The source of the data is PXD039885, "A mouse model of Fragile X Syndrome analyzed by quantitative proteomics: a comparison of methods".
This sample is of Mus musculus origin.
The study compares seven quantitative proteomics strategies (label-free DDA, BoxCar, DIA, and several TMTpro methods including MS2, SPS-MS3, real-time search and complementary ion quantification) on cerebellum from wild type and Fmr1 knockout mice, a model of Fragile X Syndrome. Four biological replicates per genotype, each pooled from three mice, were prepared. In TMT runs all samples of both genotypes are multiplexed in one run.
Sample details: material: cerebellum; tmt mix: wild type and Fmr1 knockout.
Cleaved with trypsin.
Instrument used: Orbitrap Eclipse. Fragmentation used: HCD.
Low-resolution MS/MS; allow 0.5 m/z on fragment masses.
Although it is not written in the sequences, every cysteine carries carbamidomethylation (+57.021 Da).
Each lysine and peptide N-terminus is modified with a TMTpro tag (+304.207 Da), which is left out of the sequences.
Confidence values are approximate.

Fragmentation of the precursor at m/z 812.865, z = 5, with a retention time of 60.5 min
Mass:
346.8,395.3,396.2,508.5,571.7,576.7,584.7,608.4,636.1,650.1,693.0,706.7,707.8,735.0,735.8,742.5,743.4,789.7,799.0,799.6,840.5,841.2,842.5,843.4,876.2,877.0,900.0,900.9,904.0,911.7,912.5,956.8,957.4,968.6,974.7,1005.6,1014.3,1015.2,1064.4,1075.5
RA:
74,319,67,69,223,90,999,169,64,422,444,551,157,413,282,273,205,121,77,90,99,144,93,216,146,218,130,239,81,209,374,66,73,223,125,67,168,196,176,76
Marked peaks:
y4^2	346.8
y5^2	395.3
b5^2	576.7
b6^2	650.1
y11^2	693.0
b7^2	706.7
b8^2	735.0
y12^2	742.5
y5	789.7
y13^2	799.0
b10^2	840.5
y14^2	842.5
b11^2	876.2
y15^2	900.0
b12^2	911.7
y16^2	956.8
y17^2	1014.3
Candidate peptides:
- KTPESFLGPNAALVDLDSLVSRPGPTPPGSK - 0.99
PTMs: only the fixed ones; Molecular formula: C164[13C]21H302N40[15N]6O54; Share of listed intensity explained: 45%; Bonds covered: 16 of 30; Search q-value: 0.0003; Protein: Epsin-1 (Epn1, Q80VP1); Taxon: Mus musculus; Precursor neutral mass: 4059.289 Da; Order not fixed by the main ion series: K1-S5, P9-N10, L13-V14, S21-T26, P28-K31